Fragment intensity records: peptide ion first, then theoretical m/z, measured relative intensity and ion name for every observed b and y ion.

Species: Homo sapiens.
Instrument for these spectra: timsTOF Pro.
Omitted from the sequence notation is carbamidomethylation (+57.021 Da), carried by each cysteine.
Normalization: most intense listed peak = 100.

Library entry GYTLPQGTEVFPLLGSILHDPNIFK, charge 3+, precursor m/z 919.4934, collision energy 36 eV
```text
322.140 / 36.9 = b3
435.224 / 54.5 = b4
532.277 / 46.5 = b5
618.361 / 47.5 = y5
660.335 / 47.5 = b6
782.448 / 56.5 = y14^2+
855.983 / 42.4 = y15^2+
870.447 / 42.9 = y7
905.517 / 49.0 = y16^2+
970.038 / 49.0 = y17^2+
1020.562 / 37.9 = y18^2+
1049.073 / 47.0 = y19^2+
1161.628 / 100.0 = y21^2+
1240.668 / 13.1 = y11
```

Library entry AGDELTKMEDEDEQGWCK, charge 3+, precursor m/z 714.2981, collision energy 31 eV
```text
307.143 / 54.3 = y2
373.135 / 63.9 = b4
486.219 / 100.0 = b5
493.223 / 40.9 = y3
550.244 / 53.9 = y4
587.267 / 16.1 = b6
610.261 / 60.0 = b11^2+
648.246 / 56.5 = y10^2+
667.774 / 54.3 = b12^2+
678.303 / 27.4 = y5
713.766 / 47.8 = y11^2+
715.362 / 25.7 = b7
777.814 / 47.8 = y12^2+
796.325 / 44.8 = b14^2+
807.345 / 28.3 = y6
828.337 / 27.0 = y13^2+
846.403 / 24.8 = b8
884.879 / 50.0 = y14^2+
922.372 / 38.7 = y7
949.401 / 43.5 = y15^2+
975.445 / 16.1 = b9
1006.914 / 41.7 = y16^2+
1035.425 / 35.2 = y17^2+
1090.472 / 21.3 = b10
1166.442 / 15.6 = y9
1219.515 / 10.0 = b11
1426.525 / 23.5 = y11
```

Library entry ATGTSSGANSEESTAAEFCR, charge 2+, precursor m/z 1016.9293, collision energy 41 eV
```text
482.218 / 37.9 = y3
505.225 / 56.4 = b6
562.247 / 100.0 = b7
611.261 / 55.7 = y4
682.298 / 62.2 = y5
747.327 / 78.6 = b9
753.335 / 38.6 = y6
834.359 / 39.3 = b10
854.383 / 45.7 = y7
941.415 / 62.8 = y8
963.401 / 36.4 = b11
1070.457 / 36.4 = y9
1179.476 / 17.9 = b13
1199.500 / 92.9 = y10
1280.524 / 35.7 = b14
1286.532 / 45.7 = y11
1400.575 / 52.9 = y12
```